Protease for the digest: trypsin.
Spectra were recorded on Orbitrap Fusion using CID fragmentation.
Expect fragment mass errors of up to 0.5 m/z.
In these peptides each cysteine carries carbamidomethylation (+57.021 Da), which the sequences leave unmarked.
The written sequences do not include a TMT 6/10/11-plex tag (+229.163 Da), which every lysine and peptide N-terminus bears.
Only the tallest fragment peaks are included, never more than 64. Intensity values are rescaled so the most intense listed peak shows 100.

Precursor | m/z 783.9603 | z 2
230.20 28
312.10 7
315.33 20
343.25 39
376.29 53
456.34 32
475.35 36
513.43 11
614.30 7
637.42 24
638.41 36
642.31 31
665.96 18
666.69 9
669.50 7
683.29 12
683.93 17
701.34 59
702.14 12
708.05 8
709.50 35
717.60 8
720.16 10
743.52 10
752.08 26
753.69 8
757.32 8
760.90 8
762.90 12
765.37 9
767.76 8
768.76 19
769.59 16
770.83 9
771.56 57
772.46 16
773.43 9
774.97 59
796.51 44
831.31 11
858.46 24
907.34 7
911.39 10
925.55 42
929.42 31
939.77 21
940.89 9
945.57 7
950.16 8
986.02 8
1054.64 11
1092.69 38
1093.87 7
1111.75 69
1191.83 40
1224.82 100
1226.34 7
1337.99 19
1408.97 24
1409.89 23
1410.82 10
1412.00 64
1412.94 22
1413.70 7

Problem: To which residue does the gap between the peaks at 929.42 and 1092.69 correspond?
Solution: The observed gap, 163.27, agrees with the residue mass of tyrosine (Y), 163.06.

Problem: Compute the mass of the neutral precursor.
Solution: 1565.906 Da, i.e. (m/z − 1.00728) × 2.

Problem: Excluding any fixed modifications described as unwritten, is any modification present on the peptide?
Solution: The answer is no.

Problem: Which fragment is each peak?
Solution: y1 +K (376.29) | y2 +V (475.35) | y3 +Y (638.41) | y4 +A (709.50) | y5 +S (796.51) | y6 +E (925.55) | y7 +E (1054.64) | y8 +G (1111.75) | y9 +L (1224.82) | b1 +I (343.25) | b2 +L (456.34) | b3 +G (513.43) | b4 +E (642.31) | b5 +E (771.56) | b6 +S (858.46) | b7 +A (929.42) | b8 +Y (1092.69) | a1 (315.33) | a4 (614.30) | a5 (743.52) | precursor-H2O++ (774.97) | b5 iso1 (772.46) | b8 iso1 (1093.87)

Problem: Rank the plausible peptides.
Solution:
1. ILGEESAYVK (near certain)

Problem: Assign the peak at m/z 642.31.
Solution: Ion b4 is the peak at m/z 642.31: the first 4 residues (ILGE), charge 1+.

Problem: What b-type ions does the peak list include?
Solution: b1, b2, b3, b4, b5, b6, b7 and b8.

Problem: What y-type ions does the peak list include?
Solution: y1, y2, y3, y4, y5, y6, y7, y8 and y9.

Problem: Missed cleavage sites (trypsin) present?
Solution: Count: 0.